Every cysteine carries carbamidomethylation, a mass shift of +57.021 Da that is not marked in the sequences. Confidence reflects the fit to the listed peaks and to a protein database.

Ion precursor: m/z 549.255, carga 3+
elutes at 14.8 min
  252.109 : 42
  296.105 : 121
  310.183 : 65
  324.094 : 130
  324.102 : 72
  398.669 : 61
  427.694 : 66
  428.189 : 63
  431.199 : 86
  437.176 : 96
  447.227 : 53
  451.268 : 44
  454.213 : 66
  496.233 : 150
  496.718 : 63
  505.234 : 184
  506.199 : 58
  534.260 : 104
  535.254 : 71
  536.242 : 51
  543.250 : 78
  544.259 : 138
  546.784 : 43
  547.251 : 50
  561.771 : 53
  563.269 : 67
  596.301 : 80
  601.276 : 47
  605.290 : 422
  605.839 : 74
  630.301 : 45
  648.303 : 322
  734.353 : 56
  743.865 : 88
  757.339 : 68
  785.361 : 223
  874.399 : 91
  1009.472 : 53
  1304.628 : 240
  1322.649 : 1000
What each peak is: 447.227 [y4], 534.260 [y5 +S], 648.303 [y6 +N], 785.361 [y7 +H], 505.234 [y9^2 +HS], 561.771 [y10^2 +L], 605.290 [y11^2 +S], 1322.649 [y12 +L], 324.102 [b2 +CY], 431.199 [b7^2], 630.301 [y6-H2O], 427.694 [y8-H2O^2], 428.189 [y8-NH3^2], 496.233 [y9-H2O^2], 496.718 [y9-NH3^2], 1304.628 [y12-H2O], 734.353 [y13-H2O^2], 506.199 [b4-H2O], 296.105 [a2], 543.250 [p-H2O^3], 252.109 [internal HN]
Peptide: CYLSLHSHNSSANR
Probability: 99%
Could also be: none
Modifications: only the fixed ones | Elemental formula: C67H104N24O23S | Calculated mass: 1644.7427 Da | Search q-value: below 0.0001 | Observed mass: 1644.743 Da

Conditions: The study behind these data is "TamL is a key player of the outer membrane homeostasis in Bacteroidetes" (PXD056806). Sample origin: Flavobacterium johnsoniae. Sample details: medium: CYE medium. For digestion, trypsin was used. The mass spectrometer used for acquisition was timsTOF Pro.